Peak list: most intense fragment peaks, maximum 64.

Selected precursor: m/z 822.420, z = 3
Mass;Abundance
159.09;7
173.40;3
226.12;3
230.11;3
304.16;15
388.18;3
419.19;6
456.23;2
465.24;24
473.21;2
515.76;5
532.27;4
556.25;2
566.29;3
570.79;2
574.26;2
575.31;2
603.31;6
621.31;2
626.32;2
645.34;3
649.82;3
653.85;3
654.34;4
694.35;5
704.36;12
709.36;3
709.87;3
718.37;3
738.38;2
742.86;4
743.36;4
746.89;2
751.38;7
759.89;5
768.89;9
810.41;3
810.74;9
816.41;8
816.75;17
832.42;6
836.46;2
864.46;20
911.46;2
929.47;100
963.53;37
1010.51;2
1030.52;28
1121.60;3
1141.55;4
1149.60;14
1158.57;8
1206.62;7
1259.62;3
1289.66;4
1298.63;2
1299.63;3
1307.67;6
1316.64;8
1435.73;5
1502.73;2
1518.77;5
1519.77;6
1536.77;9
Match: VTDLHQGIVWGTQTPQTAIDER
Reliability: almost certain
Mods: none; Calculated monoisotopic mass: 2464.2347 Da; Cleavages seen: 16 of 21; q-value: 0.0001; Protein: NAD dependent epimerase/dehydratase family protein (FEAC_10160, A0A0D8FYD1); Observed mass: 2464.238 Da
Fragment matches: 304.16: y2 +ER, 419.19: y3 +D, 532.27: y4 +I, 603.31: y5 +A, 704.36: y6 +T, 832.42: y7 +Q, 929.47: y8 +P, 465.24: y8^2, 1030.52: y9 +T, 515.76: y9^2, 1158.57: y10 +Q, 1259.62: y11 +T, 1316.64: y12 +G, 1502.73: y13 +W, 566.29: b5, 694.35: b6 +Q, 751.38: b7 +G, 864.46: b8 +I, 963.53: b9 +V, 1149.60: b10 +W, 575.31: b10^2, 1206.62: b11 +G, 1307.67: b12 +T, 654.34: b12^2, 1435.73: b13 +Q, 718.37: b13^2, 1536.77: b14 +T, 768.89: b14^2, 911.46: y8-H2O, 456.23: y8-H2O^2, 1141.55: y10-NH3, 570.79: y10-H2O^2, 621.31: y11-H2O^2, 1298.63: y12-H2O, 649.82: y12-H2O^2, 742.86: y13-H2O^2, 1289.66: b12-H2O, 645.34: b12-H2O^2, 709.36: b13-H2O^2, 1518.77: b14-H2O, 1519.77: b14-NH3, 759.89: b14-H2O^2, 836.46: a8, 1121.60: a10, 816.41: p-H2O^3, 816.75: p-NH3^3, 226.12: int(PQ), 230.11: int(TQ), 388.18: int(GTQT), 473.21: int(WGTQ), 626.32: int(PQTAID), 159.09: imm W, 709.87: b13-H2O^2+i, 743.36: y13-H2O^2+i, 1299.63: y12-H2O+i

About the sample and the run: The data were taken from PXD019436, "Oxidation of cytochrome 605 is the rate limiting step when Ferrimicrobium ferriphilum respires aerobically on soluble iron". Sample species: Ferrimicrobium acidiphilum DSM 19497. Experimental condition: run type: fraction series; strain: DSM 19497; material: cells; fraction: basic reverse phase fraction 11. For digestion, trypsin was used. Instrument: Orbitrap Fusion; fragmentation: HCD.